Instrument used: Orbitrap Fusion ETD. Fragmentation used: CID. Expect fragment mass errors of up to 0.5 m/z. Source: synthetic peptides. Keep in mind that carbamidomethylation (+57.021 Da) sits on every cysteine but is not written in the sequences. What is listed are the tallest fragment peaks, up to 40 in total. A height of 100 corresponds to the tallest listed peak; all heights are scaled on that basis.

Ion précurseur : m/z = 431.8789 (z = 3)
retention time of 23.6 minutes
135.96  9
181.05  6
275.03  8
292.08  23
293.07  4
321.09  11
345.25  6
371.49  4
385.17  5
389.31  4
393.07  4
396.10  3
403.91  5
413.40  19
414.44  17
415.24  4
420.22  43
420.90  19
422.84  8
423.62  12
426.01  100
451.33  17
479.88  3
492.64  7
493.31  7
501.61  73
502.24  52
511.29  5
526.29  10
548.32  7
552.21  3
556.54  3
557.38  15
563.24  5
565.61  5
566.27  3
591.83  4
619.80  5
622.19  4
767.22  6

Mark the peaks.
  135.96 immonium Y
  275.03 b2-NH3
  292.08 b2
  345.25 y5++
  389.31 y3
  393.07 b3
  426.01 precursor-H2O+++
  451.33 y7++
  501.61 y8++
  552.21 y4

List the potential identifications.
YQTPDHYTLR
Reliability: 0.99

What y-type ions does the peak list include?
y3, y4, y5, y7 and y8.

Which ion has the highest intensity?
The ion at m/z 426.01 is precursor-H2O+++, corresponding to the whole peptide after loss of water.

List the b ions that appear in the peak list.
b2 and b3.